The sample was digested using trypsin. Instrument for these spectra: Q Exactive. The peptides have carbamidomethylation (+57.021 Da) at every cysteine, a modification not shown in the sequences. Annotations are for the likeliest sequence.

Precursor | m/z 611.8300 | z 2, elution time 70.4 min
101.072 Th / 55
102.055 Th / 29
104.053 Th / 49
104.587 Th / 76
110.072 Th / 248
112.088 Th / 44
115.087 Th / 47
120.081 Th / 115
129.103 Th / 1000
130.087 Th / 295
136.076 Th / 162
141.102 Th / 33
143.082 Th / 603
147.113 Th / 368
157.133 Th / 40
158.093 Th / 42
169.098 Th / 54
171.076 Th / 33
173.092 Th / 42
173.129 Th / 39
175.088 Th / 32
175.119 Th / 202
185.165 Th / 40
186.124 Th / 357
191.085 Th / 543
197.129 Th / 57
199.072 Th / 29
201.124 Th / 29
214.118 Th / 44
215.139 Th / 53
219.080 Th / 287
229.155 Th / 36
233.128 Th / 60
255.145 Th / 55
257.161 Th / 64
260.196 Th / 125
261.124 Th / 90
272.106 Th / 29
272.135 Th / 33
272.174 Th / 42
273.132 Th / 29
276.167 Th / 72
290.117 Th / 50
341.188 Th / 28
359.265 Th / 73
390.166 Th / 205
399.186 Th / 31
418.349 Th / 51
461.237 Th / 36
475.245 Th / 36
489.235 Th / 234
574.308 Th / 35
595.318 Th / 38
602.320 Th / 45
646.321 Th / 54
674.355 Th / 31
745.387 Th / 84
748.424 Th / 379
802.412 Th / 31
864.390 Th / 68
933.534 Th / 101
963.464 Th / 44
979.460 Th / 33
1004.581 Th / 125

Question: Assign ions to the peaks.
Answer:
mz,ion
102.055,imm(E)
104.053,imm(M)
129.103,y1-H2O+
130.087,y1-NH3+
136.076,imm(Y)
147.113,y1+
191.085,a2+
219.080,b2+
257.161,internal AGK
260.196,y2+
272.106,b3-H2O+
290.117,b3+
359.265,y3+
390.166,internal PYE
489.235,internal PYEV
602.320,internal PYEVI
748.424,y6+
864.390,b8+
933.534,y8+
963.464,b9+
1004.581,y9+

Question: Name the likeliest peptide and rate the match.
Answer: SMAGKPYEVIK
Confidence: 99%
Other possibilities: none close

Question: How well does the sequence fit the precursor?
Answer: Since the calculated m/z is 611.8286, the error works out to +2.2 ppm.